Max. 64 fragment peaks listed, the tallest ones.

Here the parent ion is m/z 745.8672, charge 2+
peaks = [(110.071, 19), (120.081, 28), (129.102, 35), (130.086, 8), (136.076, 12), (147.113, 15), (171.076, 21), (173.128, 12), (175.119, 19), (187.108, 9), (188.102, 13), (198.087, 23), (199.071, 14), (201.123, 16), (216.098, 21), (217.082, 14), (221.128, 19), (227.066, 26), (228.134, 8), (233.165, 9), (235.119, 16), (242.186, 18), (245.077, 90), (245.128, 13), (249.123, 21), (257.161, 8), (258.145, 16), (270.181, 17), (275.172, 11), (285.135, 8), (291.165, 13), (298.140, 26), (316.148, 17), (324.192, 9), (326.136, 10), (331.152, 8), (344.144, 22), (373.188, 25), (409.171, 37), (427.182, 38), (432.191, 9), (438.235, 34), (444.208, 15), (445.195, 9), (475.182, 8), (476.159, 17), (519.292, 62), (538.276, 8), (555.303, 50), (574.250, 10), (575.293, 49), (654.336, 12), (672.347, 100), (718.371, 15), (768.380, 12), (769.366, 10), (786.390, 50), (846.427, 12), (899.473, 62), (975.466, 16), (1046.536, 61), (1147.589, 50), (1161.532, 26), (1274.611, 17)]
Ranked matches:
  EDVTFINPHFGSK (prob. 0.99)
Modified residues: none
Elemental formula: C68H99N17O21
Calculated mass: 1489.7201 Da
Mass error: -0.2 ppm
Share of listed intensity explained: 60%
Bond coverage: 10 of 12
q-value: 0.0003
From protein: Retinal guanylyl cyclase 2 (GUCY2F, O02740)
Residues: 511-523
Cleavage: one end was not made by the enzyme
Order not shown by the fragments: E1-D2, G11-S12
Peak annotations: y1 147.11 | y3 291.17 | y4 438.24 | y5 575.29 | y6 672.35 | y7 786.39 | y8 899.47 | y9 1046.54 | y10 1147.59 | b2 245.08 | b3 344.14 | b4 445.20 | y1-H2O 129.10 | y1-NH3 130.09 | y6-H2O 654.34 | y7-H2O 768.38 | y7-NH3 769.37 | b2-H2O 227.07 | b3-H2O 326.14 | b4-H2O 427.18 | b5-H2O 574.25 | a2 217.08 | a3 316.15 | int VT-CO 173.13 | int VT 201.12 | int TF-CO 221.13 | int IN 228.13 | int PH 235.12 | int TF 249.12 | int HF 285.14 | imm(H) 110.07 | imm(F) 120.08

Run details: In terms of species, the sample is from Bos taurus. Proteolysis: trypsin. Instrument: Orbitrap Exploris 480 (fragmentation by HCD).